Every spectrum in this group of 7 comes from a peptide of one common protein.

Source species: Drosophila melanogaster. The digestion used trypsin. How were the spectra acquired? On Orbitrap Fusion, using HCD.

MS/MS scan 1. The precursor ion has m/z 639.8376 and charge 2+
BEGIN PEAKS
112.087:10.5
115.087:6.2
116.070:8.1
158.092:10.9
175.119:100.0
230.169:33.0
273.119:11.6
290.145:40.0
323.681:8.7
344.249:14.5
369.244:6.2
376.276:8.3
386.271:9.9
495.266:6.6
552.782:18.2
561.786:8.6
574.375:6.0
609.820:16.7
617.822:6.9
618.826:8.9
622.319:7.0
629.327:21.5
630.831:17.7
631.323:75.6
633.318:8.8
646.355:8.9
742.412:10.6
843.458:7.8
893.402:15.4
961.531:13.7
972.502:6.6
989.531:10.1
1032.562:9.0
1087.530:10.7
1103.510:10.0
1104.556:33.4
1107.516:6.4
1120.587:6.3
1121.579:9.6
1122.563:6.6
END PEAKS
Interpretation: [+229.1629]-RMELTEDR (98%)
Peak identities:
BEGIN PEAKS
112.087:10.5 (R-NH3 immonium)
115.087:6.2 (?)
116.070:8.1 (?)
158.092:10.9 (y1-NH3)
175.119:100.0 (y1)
230.169:33.0 (whole tag)
273.119:11.6 (y2-NH3)
290.145:40.0 (y2)
323.681:8.7 (?)
344.249:14.5 (?)
369.244:6.2 (?)
376.276:8.3 (?)
386.271:9.9 (b1)
495.266:6.6 (b6 2+)
552.782:18.2 (b7 2+)
561.786:8.6 (?)
574.375:6.0 (?)
609.820:16.7 (?)
617.822:6.9 (?)
618.826:8.9 (?)
622.319:7.0 (?)
629.327:21.5 (b3-NH3)
630.831:17.7 (precursor-H2O 2+)
631.323:75.6 (precursor-NH3 2+)
633.318:8.8 (y5)
646.355:8.9 (b3)
742.412:10.6 (b4-NH3)
843.458:7.8 (b5-NH3)
893.402:15.4 (y7)
961.531:13.7 (a6)
972.502:6.6 (b6-NH3)
989.531:10.1 (b6)
1032.562:9.0 (?)
1087.530:10.7 (b7-NH3)
1103.510:10.0 (?)
1104.556:33.4 (b7)
1107.516:6.4 (?)
1120.587:6.3 (?)
1121.579:9.6 (?)
1122.563:6.6 (?)
END PEAKS

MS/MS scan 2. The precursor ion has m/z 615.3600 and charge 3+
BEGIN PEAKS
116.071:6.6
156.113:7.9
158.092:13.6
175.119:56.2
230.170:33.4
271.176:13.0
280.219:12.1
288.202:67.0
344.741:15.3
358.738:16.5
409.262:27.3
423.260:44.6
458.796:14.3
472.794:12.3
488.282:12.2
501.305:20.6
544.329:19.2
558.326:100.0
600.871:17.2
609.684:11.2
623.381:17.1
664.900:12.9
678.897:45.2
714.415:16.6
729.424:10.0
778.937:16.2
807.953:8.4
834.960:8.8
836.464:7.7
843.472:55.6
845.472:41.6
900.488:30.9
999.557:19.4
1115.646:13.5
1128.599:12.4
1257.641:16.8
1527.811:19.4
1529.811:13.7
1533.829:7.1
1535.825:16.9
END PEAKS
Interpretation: [+229.1629]-K[+229.1629]EEVGNLQAEIR (99%)
Peak identities:
BEGIN PEAKS
116.071:6.6 (?)
156.113:7.9 (?)
158.092:13.6 (y1-NH3)
175.119:56.2 (y1)
230.170:33.4 (whole tag)
271.176:13.0 (y2-NH3)
280.219:12.1 (?)
288.202:67.0 (y2)
344.741:15.3 (?)
358.738:16.5 (b2 2+)
409.262:27.3 (?)
423.260:44.6 (b3 2+)
458.796:14.3 (?)
472.794:12.3 (b4 2+)
488.282:12.2 (y4)
501.305:20.6 (b5 2+)
544.329:19.2 (?)
558.326:100.0 (b6 2+)
600.871:17.2 (?)
609.684:11.2 (precursor-NH3 3+)
623.381:17.1 (?)
664.900:12.9 (?)
678.897:45.2 (b8 2+)
714.415:16.6 (b9 2+)
729.424:10.0 (y6)
778.937:16.2 (b10 2+)
807.953:8.4 (?)
834.960:8.8 (?)
836.464:7.7 (?)
843.472:55.6 (y7)
845.472:41.6 (?)
900.488:30.9 (y8)
999.557:19.4 (y9)
1115.646:13.5 (b6)
1128.599:12.4 (y10)
1257.641:16.8 (y11)
1527.811:19.4 (?)
1529.811:13.7 (?)
1533.829:7.1 (?)
1535.825:16.9 (?)
END PEAKS

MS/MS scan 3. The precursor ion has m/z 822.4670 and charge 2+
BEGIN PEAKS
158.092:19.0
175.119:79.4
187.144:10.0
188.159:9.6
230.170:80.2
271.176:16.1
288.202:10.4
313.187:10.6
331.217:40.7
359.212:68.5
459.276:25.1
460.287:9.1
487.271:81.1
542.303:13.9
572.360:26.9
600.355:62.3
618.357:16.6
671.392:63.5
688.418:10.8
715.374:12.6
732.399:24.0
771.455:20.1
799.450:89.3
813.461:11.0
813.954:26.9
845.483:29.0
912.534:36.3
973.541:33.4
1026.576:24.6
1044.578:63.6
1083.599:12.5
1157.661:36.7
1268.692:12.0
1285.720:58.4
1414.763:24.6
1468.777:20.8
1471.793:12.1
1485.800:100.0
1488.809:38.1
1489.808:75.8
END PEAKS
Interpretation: [+229.1629]-EQLAQLNGTATLR (99%)
Peak identities:
BEGIN PEAKS
158.092:19.0 (y1-NH3)
175.119:79.4 (y1)
187.144:10.0 (?)
188.159:9.6 (?)
230.170:80.2 (whole tag)
271.176:16.1 (y2-NH3)
288.202:10.4 (y2)
313.187:10.6 (internal QLA)
331.217:40.7 (a1)
359.212:68.5 (b1)
459.276:25.1 (a2)
460.287:9.1 (y4)
487.271:81.1 (b2)
542.303:13.9 (?)
572.360:26.9 (a3)
600.355:62.3 (b3)
618.357:16.6 (y6)
671.392:63.5 (b4)
688.418:10.8 (?)
715.374:12.6 (y7-NH3)
732.399:24.0 (y7)
771.455:20.1 (a5)
799.450:89.3 (b5)
813.461:11.0 (precursor-H2O 2+)
813.954:26.9 (precursor-NH3 2+)
845.483:29.0 (y8)
912.534:36.3 (b6)
973.541:33.4 (y9)
1026.576:24.6 (b7)
1044.578:63.6 (y10)
1083.599:12.5 (b8)
1157.661:36.7 (y11)
1268.692:12.0 (y12-NH3)
1285.720:58.4 (y12)
1414.763:24.6 (?)
1468.777:20.8 (?)
1471.793:12.1 (?)
1485.800:100.0 (?)
1488.809:38.1 (?)
1489.808:75.8 (?)
END PEAKS

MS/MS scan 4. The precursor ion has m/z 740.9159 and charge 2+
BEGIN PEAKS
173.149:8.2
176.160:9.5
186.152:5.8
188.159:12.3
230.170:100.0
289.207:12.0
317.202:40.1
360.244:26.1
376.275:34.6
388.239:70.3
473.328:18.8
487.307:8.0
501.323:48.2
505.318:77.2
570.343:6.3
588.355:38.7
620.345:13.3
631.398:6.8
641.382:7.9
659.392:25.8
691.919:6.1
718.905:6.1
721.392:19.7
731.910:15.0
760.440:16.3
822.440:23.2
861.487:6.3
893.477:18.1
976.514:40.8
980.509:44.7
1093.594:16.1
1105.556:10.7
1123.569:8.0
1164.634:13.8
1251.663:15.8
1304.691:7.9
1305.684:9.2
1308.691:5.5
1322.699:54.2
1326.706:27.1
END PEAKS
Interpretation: [+229.1629]-SAISATTDEK[+229.1629] (99%)
Peak identities:
BEGIN PEAKS
173.149:8.2 (?)
176.160:9.5 (?)
186.152:5.8 (?)
188.159:12.3 (?)
230.170:100.0 (whole tag)
289.207:12.0 (a1)
317.202:40.1 (b1)
360.244:26.1 (a2)
376.275:34.6 (y1)
388.239:70.3 (b2)
473.328:18.8 (a3)
487.307:8.0 (y2-H2O)
501.323:48.2 (b3)
505.318:77.2 (y2)
570.343:6.3 (b4-H2O)
588.355:38.7 (b4)
620.345:13.3 (y3)
631.398:6.8 (a5)
641.382:7.9 (b5-H2O)
659.392:25.8 (b5)
691.919:6.1 (?)
718.905:6.1 (?)
721.392:19.7 (y4)
731.910:15.0 (precursor-H2O 2+)
760.440:16.3 (b6)
822.440:23.2 (y5)
861.487:6.3 (b7)
893.477:18.1 (y6)
976.514:40.8 (b8)
980.509:44.7 (y7)
1093.594:16.1 (y8)
1105.556:10.7 (b9)
1123.569:8.0 (?)
1164.634:13.8 (y9)
1251.663:15.8 (?)
1304.691:7.9 (?)
1305.684:9.2 (?)
1308.691:5.5 (?)
1322.699:54.2 (?)
1326.706:27.1 (?)
END PEAKS

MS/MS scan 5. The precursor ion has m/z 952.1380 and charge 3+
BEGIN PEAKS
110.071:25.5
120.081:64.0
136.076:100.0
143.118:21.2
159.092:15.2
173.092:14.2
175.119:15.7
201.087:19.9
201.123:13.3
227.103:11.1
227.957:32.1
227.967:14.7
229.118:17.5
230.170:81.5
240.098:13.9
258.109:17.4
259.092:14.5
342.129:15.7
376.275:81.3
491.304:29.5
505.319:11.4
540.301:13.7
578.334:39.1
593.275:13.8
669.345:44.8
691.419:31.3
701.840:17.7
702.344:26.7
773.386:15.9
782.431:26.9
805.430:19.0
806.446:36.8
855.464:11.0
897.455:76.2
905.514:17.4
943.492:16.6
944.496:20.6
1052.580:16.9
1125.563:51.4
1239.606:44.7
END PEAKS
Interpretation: [+229.1629]-FYEIDLDNYAAEEFVDLSDK[+229.1629] (99%)
Peak identities:
BEGIN PEAKS
110.071:25.5 (?)
120.081:64.0 (F immonium)
136.076:100.0 (Y immonium)
143.118:21.2 (?)
159.092:15.2 (?)
173.092:14.2 (internal AE-CO)
175.119:15.7 (?)
201.087:19.9 (internal AE)
201.123:13.3 (internal LS)
227.103:11.1 (?)
227.957:32.1 (?)
227.967:14.7 (?)
229.118:17.5 (internal ID)
230.170:81.5 (whole tag)
240.098:13.9 (?)
258.109:17.4 (?)
259.092:14.5 (internal EE)
342.129:15.7 (?)
376.275:81.3 (y1)
491.304:29.5 (y2)
505.319:11.4 (?)
540.301:13.7 (b2)
578.334:39.1 (y3)
593.275:13.8 (?)
669.345:44.8 (b3)
691.419:31.3 (y4)
701.840:17.7 (?)
702.344:26.7 (?)
773.386:15.9 (?)
782.431:26.9 (b4)
805.430:19.0 (?)
806.446:36.8 (y5)
855.464:11.0 (?)
897.455:76.2 (b5)
905.514:17.4 (y6)
943.492:16.6 (?)
944.496:20.6 (?)
1052.580:16.9 (y7)
1125.563:51.4 (b7)
1239.606:44.7 (b8)
END PEAKS

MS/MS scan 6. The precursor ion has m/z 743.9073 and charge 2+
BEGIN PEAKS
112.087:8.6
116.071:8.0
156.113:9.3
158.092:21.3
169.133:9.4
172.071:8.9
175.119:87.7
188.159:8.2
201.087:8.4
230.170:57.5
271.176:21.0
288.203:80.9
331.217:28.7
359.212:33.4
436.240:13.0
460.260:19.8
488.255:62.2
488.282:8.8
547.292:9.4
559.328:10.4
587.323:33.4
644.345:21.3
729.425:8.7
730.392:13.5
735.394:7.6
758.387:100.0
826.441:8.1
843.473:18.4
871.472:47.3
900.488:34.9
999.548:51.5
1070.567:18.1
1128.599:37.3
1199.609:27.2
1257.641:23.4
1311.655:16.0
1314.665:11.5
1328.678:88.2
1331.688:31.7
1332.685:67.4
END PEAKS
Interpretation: [+229.1629]-EEVGNLQAEIR (99%)
Peak identities:
BEGIN PEAKS
112.087:8.6 (R-NH3 immonium)
116.071:8.0 (?)
156.113:9.3 (?)
158.092:21.3 (y1-NH3)
169.133:9.4 (?)
172.071:8.9 (internal GN)
175.119:87.7 (y1)
188.159:8.2 (?)
201.087:8.4 (internal AE)
230.170:57.5 (whole tag)
271.176:21.0 (y2-NH3)
288.203:80.9 (y2)
331.217:28.7 (a1)
359.212:33.4 (b1)
436.240:13.0 (?)
460.260:19.8 (a2)
488.255:62.2 (b2)
488.282:8.8 (y4)
547.292:9.4 (?)
559.328:10.4 (a3)
587.323:33.4 (b3)
644.345:21.3 (b4)
729.425:8.7 (y6)
730.392:13.5 (a5)
735.394:7.6 (precursor-NH3 2+)
758.387:100.0 (b5)
826.441:8.1 (y7-NH3)
843.473:18.4 (y7)
871.472:47.3 (b6)
900.488:34.9 (y8)
999.548:51.5 (?)
1070.567:18.1 (b8)
1128.599:37.3 (y10)
1199.609:27.2 (b9)
1257.641:23.4 (?)
1311.655:16.0 (?)
1314.665:11.5 (?)
1328.678:88.2 (?)
1331.688:31.7 (?)
1332.685:67.4 (?)
END PEAKS

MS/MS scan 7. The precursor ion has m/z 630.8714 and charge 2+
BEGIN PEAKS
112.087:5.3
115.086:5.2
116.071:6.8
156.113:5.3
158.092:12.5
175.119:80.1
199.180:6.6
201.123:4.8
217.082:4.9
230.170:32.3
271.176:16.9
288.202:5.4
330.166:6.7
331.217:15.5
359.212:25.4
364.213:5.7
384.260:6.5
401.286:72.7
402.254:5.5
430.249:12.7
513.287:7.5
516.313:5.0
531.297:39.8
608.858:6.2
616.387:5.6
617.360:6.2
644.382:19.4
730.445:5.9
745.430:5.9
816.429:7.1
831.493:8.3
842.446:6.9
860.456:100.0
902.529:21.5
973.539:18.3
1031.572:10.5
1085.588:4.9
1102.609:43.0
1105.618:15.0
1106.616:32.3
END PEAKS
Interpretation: [+229.1629]-EATITDLLR (99%)
Peak identities:
BEGIN PEAKS
112.087:5.3 (R-NH3 immonium)
115.086:5.2 (?)
116.071:6.8 (?)
156.113:5.3 (?)
158.092:12.5 (y1-NH3)
175.119:80.1 (y1)
199.180:6.6 (?)
201.123:4.8 (?)
217.082:4.9 (internal TD)
230.170:32.3 (whole tag)
271.176:16.9 (y2-NH3)
288.202:5.4 (y2)
330.166:6.7 (internal ITD)
331.217:15.5 (a1)
359.212:25.4 (b1)
364.213:5.7 (?)
384.260:6.5 (y3-NH3)
401.286:72.7 (y3)
402.254:5.5 (a2)
430.249:12.7 (b2)
513.287:7.5 (b3-H2O)
516.313:5.0 (y4)
531.297:39.8 (b3)
608.858:6.2 (?)
616.387:5.6 (a4)
617.360:6.2 (y5)
644.382:19.4 (b4)
730.445:5.9 (y6)
745.430:5.9 (b5)
816.429:7.1 (?)
831.493:8.3 (y7)
842.446:6.9 (b6-H2O)
860.456:100.0 (b6)
902.529:21.5 (y8)
973.539:18.3 (b7)
1031.572:10.5 (?)
1085.588:4.9 (?)
1102.609:43.0 (?)
1105.618:15.0 (?)
1106.616:32.3 (?)
END PEAKS

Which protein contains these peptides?
non-specific serine/threonine protein kinase (sti, M9PI41).